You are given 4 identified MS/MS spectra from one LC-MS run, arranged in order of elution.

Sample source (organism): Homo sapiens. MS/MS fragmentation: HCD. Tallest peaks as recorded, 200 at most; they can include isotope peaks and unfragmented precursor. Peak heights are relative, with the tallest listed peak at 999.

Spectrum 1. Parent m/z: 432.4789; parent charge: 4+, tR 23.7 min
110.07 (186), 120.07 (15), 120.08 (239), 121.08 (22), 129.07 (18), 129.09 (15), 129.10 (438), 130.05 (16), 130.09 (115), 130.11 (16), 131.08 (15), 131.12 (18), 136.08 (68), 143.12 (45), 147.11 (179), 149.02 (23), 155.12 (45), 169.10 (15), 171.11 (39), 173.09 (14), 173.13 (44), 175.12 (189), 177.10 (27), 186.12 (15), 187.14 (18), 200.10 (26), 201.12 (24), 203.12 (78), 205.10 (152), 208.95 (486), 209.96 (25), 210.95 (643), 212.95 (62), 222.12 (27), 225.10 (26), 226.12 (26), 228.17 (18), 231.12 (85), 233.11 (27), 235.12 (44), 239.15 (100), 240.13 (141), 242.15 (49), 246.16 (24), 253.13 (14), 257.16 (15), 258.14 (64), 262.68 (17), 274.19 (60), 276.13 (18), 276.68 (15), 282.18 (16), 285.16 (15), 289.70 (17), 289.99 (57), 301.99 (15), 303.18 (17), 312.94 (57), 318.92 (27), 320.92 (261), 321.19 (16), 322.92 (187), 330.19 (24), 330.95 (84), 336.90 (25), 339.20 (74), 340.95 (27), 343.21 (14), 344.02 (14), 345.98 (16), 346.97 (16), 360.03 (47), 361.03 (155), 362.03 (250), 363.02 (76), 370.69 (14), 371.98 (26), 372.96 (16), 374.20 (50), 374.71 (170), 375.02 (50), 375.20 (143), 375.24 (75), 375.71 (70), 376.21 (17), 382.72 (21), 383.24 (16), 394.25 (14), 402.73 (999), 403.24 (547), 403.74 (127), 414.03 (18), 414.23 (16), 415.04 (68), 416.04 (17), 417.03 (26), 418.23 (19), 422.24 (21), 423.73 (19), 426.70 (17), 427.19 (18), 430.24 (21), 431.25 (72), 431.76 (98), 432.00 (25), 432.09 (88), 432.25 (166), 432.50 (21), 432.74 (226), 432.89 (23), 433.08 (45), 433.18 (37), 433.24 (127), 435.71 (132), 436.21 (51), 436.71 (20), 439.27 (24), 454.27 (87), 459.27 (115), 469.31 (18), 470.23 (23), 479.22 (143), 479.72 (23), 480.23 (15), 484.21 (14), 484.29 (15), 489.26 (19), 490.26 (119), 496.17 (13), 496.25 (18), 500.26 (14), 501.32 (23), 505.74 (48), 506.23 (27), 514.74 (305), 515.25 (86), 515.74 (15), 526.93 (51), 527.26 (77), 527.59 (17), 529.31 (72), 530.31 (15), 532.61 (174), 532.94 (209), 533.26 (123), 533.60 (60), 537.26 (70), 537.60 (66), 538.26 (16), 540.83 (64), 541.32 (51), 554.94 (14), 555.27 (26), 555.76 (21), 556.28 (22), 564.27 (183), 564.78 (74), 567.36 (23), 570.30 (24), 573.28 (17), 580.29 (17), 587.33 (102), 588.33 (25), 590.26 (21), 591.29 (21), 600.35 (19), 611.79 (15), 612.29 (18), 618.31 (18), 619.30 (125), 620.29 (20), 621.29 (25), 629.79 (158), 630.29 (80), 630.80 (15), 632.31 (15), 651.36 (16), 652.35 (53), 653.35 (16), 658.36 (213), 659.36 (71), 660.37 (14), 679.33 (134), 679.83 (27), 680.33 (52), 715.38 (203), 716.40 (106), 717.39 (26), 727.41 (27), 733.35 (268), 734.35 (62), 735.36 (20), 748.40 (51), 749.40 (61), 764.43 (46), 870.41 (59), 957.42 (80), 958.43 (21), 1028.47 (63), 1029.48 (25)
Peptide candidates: {"(ac)-KAKVMVASHNEDTVR": "95%", "K(ac)AKVMVASHNEDTVR": "5%"}
The fragments leave the site open.
Peak annotations, assuming the first: 175.12 is y1, 274.19 is y2, 375.24 is y3, 490.26 is y4, 619.30 is y5, 733.35 is y6, 870.41 is y7, 435.71 is y7²⁺, 479.22 is y8²⁺, 1028.47 is y9, 514.74 is y9²⁺, 564.27 is y10²⁺, 629.79 is y11²⁺, 679.33 is y12²⁺, 171.11 is b1, 242.15 is b2, 469.31 is b4, 600.35 is b5, 257.16 is y2-NH3, 426.70 is y7-H2O²⁺, 427.19 is y7-NH3²⁺, 505.74 is y9-H2O²⁺, 506.23 is y9-NH3²⁺, 555.27 is y10-H2O²⁺, 555.76 is y10-NH3²⁺, 621.29 is y11-NH3²⁺, 143.12 is a1, 240.13 is int VAS-H2O, 258.14 is int VAS, 330.19 is int VMV, 430.24 is int AKVM, 110.07 is imm(H), 436.21 is y7²⁺ isotope, 436.71 is y7²⁺ 2nd isotope, 479.72 is y8²⁺ isotope, 480.23 is y8²⁺ 2nd isotope, 515.25 is y9²⁺ isotope, 564.78 is y10²⁺ isotope, 630.29 is y11²⁺ isotope, 630.80 is y11²⁺ 2nd isotope, 679.83 is y12²⁺ isotope, 734.35 is y6 isotope, 735.36 is y6 2nd isotope, 1029.48 is y9 isotope

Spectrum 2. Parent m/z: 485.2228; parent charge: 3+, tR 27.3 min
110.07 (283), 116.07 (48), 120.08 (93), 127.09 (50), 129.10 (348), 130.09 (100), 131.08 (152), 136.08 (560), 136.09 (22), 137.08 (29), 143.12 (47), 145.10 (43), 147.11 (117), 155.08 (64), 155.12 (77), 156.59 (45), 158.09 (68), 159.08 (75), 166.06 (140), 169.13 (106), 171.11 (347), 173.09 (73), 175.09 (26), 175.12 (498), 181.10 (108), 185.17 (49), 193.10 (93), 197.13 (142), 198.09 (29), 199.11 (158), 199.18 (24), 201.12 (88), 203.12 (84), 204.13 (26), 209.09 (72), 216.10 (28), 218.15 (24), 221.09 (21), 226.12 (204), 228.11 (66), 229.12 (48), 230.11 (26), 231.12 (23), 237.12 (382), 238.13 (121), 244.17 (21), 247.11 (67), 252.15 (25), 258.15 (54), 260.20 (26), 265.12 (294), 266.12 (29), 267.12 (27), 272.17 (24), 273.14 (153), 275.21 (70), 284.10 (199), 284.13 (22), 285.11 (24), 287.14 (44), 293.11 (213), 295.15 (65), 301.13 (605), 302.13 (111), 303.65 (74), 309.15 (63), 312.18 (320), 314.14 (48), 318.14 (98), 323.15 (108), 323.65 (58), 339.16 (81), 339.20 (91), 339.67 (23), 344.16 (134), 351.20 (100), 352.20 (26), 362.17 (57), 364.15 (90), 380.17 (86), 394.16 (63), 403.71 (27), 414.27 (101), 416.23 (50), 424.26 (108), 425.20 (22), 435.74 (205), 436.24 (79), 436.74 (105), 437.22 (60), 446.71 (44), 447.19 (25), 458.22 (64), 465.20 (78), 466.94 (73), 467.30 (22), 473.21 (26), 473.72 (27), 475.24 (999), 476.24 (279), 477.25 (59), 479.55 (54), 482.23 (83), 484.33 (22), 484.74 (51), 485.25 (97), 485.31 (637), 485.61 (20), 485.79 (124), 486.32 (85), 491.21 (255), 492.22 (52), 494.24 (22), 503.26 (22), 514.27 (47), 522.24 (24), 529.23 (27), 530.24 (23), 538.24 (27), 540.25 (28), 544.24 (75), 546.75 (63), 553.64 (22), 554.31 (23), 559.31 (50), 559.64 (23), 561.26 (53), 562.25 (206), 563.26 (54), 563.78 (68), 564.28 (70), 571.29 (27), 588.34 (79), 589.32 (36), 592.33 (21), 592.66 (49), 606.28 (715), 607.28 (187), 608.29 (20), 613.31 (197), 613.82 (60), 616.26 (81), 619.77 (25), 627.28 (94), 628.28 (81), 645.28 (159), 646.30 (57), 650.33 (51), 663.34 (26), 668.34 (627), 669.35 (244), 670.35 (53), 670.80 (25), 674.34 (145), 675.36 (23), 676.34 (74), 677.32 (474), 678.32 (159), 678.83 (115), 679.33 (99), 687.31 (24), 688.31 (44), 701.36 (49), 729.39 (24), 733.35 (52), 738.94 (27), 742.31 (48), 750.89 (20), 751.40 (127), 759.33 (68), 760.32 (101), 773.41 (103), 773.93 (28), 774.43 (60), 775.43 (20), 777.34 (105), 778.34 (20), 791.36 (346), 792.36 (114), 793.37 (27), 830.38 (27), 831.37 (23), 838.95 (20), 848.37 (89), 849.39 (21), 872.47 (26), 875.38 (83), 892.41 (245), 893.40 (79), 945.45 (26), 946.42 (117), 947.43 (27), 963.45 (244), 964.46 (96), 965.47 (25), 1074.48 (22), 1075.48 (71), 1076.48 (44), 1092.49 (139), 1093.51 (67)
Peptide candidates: {"PTYEATNAMYHR": "99%"}
Peak annotations: 175.12 is y1, 312.18 is y2, 156.59 is y2²⁺, 475.24 is y3, 606.28 is y4, 303.65 is y4²⁺, 677.32 is y5, 339.16 is y5²⁺, 791.36 is y6, 892.41 is y7, 446.71 is y7²⁺, 963.45 is y8, 482.23 is y8²⁺, 1092.49 is y9, 546.75 is y9²⁺, 199.11 is b2, 362.17 is b3, 491.21 is b4, 562.25 is b5, 777.34 is b7, 848.37 is b8, 158.09 is y1-NH3, 295.15 is y2-NH3, 458.22 is y3-NH3, 875.38 is y7-NH3, 945.45 is y8-H2O, 946.42 is y8-NH3, 473.72 is y8-NH3²⁺, 1074.48 is y9-H2O, 538.24 is y9-NH3²⁺, 619.77 is y10-NH3²⁺, 181.10 is b2-H2O, 344.16 is b3-H2O, 473.21 is b4-H2O, 544.24 is b5-H2O, 645.28 is b6-H2O, 759.33 is b7-H2O, 760.32 is b7-NH3, 830.38 is b8-H2O, 171.11 is a2, 479.55 is parent-NH3³⁺, 145.10 is int AT-CO, 155.08 is int AT-H2O, 173.09 is int AT, 198.09 is int TN-H2O, 216.10 is int TN, 237.12 is int TY-CO, 247.11 is int TY-H2O, 265.12 is int TY, 273.14 is int YH-CO, 287.14 is int ATN, 293.11 is int YE, 301.13 is int YH, 364.15 is int YEA, 394.16 is int TYE, 110.07 is imm(H), 136.08 is imm(Y), 137.08 is imm(Y) isotope, 238.13 is int TY-CO isotope, 266.12 is int TY isotope, 302.13 is int YH isotope, 339.67 is y5²⁺ isotope, 476.24 is y3 isotope, 477.25 is y3 2nd isotope, 492.22 is b4 isotope, 563.26 is b5 isotope, 607.28 is y4 isotope, 608.29 is y4 2nd isotope, 678.32 is y5 isotope, 679.33 is y5 2nd isotope, 778.34 is b7 isotope, 792.36 is y6 isotope, 793.37 is y6 2nd isotope, 964.46 is y8 isotope, 965.47 is y8 2nd isotope

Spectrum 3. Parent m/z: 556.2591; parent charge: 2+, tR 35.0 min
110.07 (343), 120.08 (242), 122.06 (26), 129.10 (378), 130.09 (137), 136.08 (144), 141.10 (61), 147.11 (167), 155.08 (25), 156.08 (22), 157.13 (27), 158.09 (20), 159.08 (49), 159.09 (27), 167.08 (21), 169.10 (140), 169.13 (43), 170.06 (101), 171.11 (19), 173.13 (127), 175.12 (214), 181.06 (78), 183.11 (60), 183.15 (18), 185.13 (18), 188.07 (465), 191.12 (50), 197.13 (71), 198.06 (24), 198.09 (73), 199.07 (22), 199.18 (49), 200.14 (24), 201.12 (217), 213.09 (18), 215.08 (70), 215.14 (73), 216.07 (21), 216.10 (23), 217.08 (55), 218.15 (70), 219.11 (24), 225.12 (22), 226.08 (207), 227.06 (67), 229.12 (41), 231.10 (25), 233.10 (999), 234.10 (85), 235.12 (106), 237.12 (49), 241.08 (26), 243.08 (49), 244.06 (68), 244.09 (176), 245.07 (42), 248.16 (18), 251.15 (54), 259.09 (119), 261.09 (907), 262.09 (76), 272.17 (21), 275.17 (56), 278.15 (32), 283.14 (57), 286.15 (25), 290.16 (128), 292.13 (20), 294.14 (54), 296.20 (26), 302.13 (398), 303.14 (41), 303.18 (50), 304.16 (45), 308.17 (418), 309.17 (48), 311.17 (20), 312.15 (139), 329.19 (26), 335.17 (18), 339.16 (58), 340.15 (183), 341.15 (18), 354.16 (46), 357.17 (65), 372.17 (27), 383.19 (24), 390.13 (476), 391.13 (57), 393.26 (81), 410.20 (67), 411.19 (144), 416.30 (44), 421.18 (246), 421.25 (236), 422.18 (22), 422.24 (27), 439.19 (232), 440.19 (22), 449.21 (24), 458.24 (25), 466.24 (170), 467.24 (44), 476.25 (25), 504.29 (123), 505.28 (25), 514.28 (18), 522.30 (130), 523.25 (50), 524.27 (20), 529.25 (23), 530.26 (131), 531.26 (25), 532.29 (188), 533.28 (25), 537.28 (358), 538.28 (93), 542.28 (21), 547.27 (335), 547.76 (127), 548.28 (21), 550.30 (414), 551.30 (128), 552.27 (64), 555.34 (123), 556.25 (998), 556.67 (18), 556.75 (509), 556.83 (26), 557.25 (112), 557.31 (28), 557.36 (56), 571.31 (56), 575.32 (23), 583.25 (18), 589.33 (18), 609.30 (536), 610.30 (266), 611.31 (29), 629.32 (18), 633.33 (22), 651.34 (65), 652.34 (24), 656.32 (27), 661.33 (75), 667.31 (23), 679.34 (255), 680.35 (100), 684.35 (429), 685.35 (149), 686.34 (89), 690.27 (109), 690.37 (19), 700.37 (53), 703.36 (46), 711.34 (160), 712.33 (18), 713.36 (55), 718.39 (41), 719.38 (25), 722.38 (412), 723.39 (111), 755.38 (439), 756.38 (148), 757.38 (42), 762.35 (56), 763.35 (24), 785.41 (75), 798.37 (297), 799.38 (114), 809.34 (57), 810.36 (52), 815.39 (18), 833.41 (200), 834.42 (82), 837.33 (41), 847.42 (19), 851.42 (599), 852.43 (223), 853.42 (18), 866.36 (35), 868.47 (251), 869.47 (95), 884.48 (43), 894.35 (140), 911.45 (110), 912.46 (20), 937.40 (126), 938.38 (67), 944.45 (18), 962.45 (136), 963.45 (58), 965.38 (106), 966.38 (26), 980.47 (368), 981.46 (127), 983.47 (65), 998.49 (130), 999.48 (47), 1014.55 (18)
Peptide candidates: {"MEELGLHPAD": "99%"}
Peak annotations: 302.13 is y3, 439.19 is y4, 552.27 is y5, 609.30 is y6, 722.38 is y7, 851.42 is y8, 980.47 is y9, 261.09 is b2, 390.13 is b3, 421.18 is y4-H2O, 833.41 is y8-H2O, 962.45 is y9-H2O, 243.08 is b2-H2O, 233.10 is a2, 308.17 is int GLH, 354.16 is int EEL-H2O, 372.17 is int EEL, 110.07 is imm(H), 234.10 is a2 isotope, 262.09 is b2 isotope, 303.14 is y3 isotope, 422.18 is y4-H2O isotope, 440.19 is y4 isotope, 610.30 is y6 isotope, 611.31 is y6 2nd isotope, 723.39 is y7 isotope, 834.42 is y8-H2O isotope, 852.43 is y8 isotope, 963.45 is y9-H2O isotope, 981.46 is y9 isotope

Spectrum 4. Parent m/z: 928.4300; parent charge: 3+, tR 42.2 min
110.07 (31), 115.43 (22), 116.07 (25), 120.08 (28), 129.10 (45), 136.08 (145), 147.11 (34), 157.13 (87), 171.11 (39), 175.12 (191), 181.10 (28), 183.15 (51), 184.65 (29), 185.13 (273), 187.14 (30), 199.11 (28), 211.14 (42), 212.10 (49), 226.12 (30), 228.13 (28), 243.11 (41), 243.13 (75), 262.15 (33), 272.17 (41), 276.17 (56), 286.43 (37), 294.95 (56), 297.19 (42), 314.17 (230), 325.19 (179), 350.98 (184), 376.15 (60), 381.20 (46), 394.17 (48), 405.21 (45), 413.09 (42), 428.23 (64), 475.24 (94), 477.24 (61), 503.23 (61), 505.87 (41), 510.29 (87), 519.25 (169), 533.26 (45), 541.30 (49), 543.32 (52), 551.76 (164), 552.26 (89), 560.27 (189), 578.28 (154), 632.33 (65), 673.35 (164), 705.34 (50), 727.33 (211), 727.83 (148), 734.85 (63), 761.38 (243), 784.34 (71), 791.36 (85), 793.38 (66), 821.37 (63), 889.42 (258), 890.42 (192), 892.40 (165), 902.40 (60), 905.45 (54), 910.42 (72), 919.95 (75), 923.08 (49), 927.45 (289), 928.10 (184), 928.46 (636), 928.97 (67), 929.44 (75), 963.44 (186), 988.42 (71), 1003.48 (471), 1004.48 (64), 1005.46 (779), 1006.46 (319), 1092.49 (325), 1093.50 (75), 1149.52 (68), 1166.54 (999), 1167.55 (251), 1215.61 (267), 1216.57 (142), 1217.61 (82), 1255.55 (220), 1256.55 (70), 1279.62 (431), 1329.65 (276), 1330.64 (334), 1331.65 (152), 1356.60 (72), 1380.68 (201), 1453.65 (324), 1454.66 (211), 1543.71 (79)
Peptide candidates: {"RAAEIGYEDPINPTYEATNAMYHR as its M+1 isotope": "85%"}
Peak annotations: 175.12 is y1, 475.24 is y3, 791.36 is y6, 892.40 is y7, 963.44 is y8, 1092.49 is y9, 1255.55 is y10, 1356.60 is y11, 1453.65 is y12, 727.33 is y12²⁺, 784.34 is y13²⁺, 889.42 is y15²⁺, 428.23 is b4, 541.30 is b5, 761.38 is b7, 381.20 is b7²⁺, 1005.46 is b9, 503.23 is b9²⁺, 551.76 is b10²⁺, 1215.61 is b11, 1329.65 is b12, 910.42 is b16²⁺, 262.15 is b5-H2O²⁺, 988.42 is b9-NH3, 705.34 is b13-NH3²⁺, 928.10 is parent³⁺, 171.11 is int IG, 183.15 is int PI-CO, 211.14 is int PI, 212.10 is int NP, 228.13 is int IN, 243.13 is int EI, 314.17 is int AEI, 325.19 is int PIN, 110.07 is imm(H), 136.08 is imm(Y), 552.26 is b10²⁺ isotope, 727.83 is y12²⁺ isotope, 1006.46 is b9 isotope, 1093.50 is y9 isotope, 1256.55 is y10 isotope, 1330.64 is b12 isotope, 1331.65 is b12 2nd isotope, 1454.66 is y12 isotope